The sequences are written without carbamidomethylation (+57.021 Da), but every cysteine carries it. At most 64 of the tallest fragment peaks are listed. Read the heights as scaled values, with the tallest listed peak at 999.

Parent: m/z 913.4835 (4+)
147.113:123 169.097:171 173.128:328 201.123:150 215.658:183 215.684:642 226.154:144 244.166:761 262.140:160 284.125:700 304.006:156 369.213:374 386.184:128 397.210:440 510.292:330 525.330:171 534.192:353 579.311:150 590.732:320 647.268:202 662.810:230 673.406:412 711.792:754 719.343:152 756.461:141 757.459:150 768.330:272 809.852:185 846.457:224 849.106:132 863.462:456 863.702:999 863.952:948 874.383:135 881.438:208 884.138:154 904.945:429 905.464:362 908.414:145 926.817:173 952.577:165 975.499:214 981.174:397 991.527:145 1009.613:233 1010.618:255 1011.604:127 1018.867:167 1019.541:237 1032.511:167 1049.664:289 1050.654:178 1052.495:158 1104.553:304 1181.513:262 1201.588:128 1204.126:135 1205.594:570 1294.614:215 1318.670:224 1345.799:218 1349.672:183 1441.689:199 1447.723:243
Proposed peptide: SLPADILYEDQQCLAFRDVAPQAPVHFLVIPK
Reliability: strong
Not ruled out: none
Mods: only the fixed ones | Chemical formula: C168H260N42O47S | Calculated monoisotopic mass: 3649.8967 Da | Matched intensity: 28% | Bonds covered: 9 of 31 | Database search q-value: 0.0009 | Neutral mass: 3649.905 Da
Explained peaks:
- y1+, 147.113
- y2+, 244.166
- y9++, 525.330
- y12+, 1345.799
- y12++, 673.406
- y24+++, 926.817
- y25+++, 981.174
- y26+++, 1018.867
- b2+, 201.123
- b4+, 369.213
- y2-H2O+, 226.154
- b6-H2O+, 579.311
- a2+, 173.128
- internal-PAD, 284.125
- internal-LPAD, 397.210
- internal-PADIL, 510.292

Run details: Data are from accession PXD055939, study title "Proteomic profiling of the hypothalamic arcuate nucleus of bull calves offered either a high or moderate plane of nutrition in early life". The origin of the sample is Bos taurus. The sample: material: hypothalamic arcuate nucleus. The peptides come from proteins digested with trypsin. Measured on Q Exactive HF (HCD).